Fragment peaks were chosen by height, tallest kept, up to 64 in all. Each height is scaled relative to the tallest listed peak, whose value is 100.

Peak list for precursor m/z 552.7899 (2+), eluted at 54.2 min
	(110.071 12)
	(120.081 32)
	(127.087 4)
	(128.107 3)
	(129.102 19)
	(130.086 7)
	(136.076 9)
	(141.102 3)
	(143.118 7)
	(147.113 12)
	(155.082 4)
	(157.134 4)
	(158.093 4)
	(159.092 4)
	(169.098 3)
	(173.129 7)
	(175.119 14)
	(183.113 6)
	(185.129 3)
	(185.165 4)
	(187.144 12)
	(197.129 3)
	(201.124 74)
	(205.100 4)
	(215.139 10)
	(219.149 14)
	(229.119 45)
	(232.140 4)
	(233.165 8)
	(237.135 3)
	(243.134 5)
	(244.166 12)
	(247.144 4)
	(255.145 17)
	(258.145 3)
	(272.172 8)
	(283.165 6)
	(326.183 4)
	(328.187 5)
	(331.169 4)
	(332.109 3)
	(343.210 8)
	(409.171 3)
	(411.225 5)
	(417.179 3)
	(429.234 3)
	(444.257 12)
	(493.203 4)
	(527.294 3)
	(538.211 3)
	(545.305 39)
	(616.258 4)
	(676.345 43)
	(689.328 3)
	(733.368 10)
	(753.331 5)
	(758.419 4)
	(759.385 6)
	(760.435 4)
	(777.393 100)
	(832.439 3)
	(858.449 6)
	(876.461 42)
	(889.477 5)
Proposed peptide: N[+0.9840]LVTMTTAPR
Confidence: near certain, 99%
Chemical formula: C46H81N13O16S
Monoisotopic mass: 1103.5645 Da
Error: +0.7 ppm
Share of listed intensity explained: 61%
Cleavages seen: 8 of 9
Protein: Amine oxidase [copper-containing] 3 (AOC3, Q16853)
Position in protein: 207-216
Organism: Homo sapiens
Measured neutral mass: 1103.565 Da
Fragment assignments: internal AP-CO = 141.10 | y1-NH3 = 158.09 | internal AP = 169.10 | y1 = 175.12 | a2 = 201.12 | b2 = 229.12 | y2-NH3 = 255.15 | y2 = 272.17 | y3-NH3 = 326.18 | b3 = 328.19 | y3 = 343.21 | b4-H2O = 411.23 | b4 = 429.23 | y4 = 444.26 | y5-H2O = 527.29 | y5 = 545.31 | y6 = 676.35 | y7-H2O = 759.39 | y7 = 777.39 | y8-H2O = 858.45 | y8 = 876.46

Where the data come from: The sample was taken from Homo sapiens. Conditions of this sample: clinical group: histologically normal; time: adult; material: prostate; extract: SDS-PAGE gel protein fractionation; method: gel fractionation, LTQ Orbitrap Elite; fraction: 09. Digestion protease: trypsin. Fragmentation type: HCD.